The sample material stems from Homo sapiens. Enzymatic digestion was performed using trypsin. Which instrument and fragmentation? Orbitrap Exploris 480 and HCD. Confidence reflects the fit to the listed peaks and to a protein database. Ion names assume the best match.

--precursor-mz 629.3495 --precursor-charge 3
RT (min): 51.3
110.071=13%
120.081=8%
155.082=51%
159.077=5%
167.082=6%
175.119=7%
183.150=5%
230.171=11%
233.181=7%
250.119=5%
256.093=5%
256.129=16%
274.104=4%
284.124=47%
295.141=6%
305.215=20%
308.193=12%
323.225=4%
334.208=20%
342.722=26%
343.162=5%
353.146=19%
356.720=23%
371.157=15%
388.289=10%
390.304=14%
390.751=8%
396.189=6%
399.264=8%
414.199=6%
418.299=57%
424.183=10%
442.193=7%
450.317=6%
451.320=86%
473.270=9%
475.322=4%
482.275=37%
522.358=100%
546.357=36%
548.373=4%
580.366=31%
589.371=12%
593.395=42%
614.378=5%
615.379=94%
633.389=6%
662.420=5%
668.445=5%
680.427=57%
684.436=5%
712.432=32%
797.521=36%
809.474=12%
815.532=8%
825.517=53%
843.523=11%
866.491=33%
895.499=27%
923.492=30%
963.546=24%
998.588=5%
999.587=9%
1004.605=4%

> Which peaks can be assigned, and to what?
451.32 [y1 +K[TMTpro]], 522.36 [y2 +A], 593.40 [y3 +A], 680.43 [y4 +S], 809.47 [y5 +E], 866.49 [y6 +G], 963.55 [y7 +P], 482.28 [y7++], 418.30 [b1 +[TMTpro]-L], 546.36 [b2 +Q], 923.49 [b5 +S[Phospho]PL], 662.42 [y4-H2O], 473.27 [y7-H2O++], 615.38 [b3-H3PO4], 712.43 [b4-H3PO4], 825.52 [b5-H3PO4], 390.30 [a1], 895.50 [a5], 155.08 [PG internal], 159.08 [SA internal], 256.09 [GES-H2O internal], 274.10 [GES internal], 284.12 [PGE internal], 371.16 [PGES internal], 442.19 [PGESA internal], 305.22 [whole tag]

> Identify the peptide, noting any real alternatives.
[TMTpro]-LQS[Phospho]PLPGESAAK[TMTpro] (confident)

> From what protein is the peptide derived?
DNA-binding protein RFX7 (RFX7, Q2KHR2), residues 320 to 331.

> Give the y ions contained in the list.
y1, y2, y3, y4, y5, y6 and y7.

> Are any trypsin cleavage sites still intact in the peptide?
The peptide contains none.